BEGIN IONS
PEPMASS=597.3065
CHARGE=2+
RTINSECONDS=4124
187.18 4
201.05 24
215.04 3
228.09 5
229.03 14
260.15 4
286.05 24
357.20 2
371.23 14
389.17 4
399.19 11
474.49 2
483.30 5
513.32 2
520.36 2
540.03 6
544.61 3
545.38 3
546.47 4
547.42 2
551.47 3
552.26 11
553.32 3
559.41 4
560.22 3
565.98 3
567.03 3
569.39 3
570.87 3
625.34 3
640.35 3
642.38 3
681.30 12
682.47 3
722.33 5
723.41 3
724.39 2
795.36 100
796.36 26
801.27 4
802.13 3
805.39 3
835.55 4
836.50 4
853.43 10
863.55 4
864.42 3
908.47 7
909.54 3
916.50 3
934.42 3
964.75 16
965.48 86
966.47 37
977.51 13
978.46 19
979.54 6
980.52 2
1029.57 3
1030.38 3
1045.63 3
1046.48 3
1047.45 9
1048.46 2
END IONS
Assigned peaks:
m/z 260.15: y2 +IK
m/z 389.17: y3 +E
m/z 552.26: y4 +Y
m/z 681.30: y5 +E
m/z 795.36: y6 +N
m/z 908.47: y7 +I
m/z 965.48: y8 +G
m/z 229.03: b2 +DL
m/z 286.05: b3 +G
m/z 399.19: b4 +I
m/z 513.32: b5 +N
m/z 642.38: b6 +E
m/z 805.39: b7 +Y
m/z 934.42: b8 +E
m/z 1047.45: b9 +I
m/z 625.34: b6-NH3
m/z 1030.38: b9-NH3
m/z 201.05: a2
m/z 371.23: a4 or y3-H2O
m/z 553.32: y4 13C
m/z 682.47: y5 13C
m/z 796.36: y6 13C
m/z 909.54: y7 13C
m/z 966.47: y8 13C
m/z 1048.46: b9 13C
Top hit: DLGINEYEIK
ID confidence: 0.50
Could also be: DLGINEYELK, probability 0.50

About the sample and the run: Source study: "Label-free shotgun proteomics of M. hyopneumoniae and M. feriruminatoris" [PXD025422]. Species in the dataset: Mesomycoplasma hyopneumoniae 232 and Mycoplasma feriruminatoris. The sample: strain: 232; material: cells; medium: Hayflick medium without glucose with 0.5% sodium pyruvate; time: 48 h growth. Protease used: trypsin. Acquired on LTQ Orbitrap Velos with CID. The fragment scans are low resolution (about ±0.5 m/z).